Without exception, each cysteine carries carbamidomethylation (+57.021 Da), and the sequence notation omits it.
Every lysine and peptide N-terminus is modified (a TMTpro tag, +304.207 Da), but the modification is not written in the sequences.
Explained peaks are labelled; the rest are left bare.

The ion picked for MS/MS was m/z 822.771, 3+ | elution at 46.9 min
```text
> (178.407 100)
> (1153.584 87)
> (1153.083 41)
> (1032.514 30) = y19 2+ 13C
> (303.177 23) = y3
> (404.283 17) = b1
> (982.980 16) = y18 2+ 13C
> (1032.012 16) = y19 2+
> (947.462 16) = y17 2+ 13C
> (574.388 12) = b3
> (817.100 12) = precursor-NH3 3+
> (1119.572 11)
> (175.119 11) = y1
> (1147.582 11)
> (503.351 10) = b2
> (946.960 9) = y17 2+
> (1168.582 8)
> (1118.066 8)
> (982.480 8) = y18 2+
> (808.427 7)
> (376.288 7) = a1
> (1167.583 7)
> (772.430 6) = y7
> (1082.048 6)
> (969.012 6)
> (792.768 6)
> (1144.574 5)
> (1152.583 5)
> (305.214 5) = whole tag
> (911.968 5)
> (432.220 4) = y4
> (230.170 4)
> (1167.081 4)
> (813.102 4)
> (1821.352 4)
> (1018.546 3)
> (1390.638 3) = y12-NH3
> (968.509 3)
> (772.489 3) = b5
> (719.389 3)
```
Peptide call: VVAPTISSPVCQEQLVEAGR + a sodium ion in place of a proton (+21.982 Da) (site open)
Assignment confidence: 0.40

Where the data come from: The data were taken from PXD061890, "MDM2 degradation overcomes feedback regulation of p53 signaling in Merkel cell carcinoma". The biological material was derived from Homo sapiens. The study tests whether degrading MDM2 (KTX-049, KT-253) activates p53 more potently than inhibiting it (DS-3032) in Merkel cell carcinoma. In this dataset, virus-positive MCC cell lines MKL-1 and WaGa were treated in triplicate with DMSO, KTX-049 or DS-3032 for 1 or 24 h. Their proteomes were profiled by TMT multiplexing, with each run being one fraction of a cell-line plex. Digestion protease: trypsin. Acquisition: HCD on Orbitrap Fusion Lumos.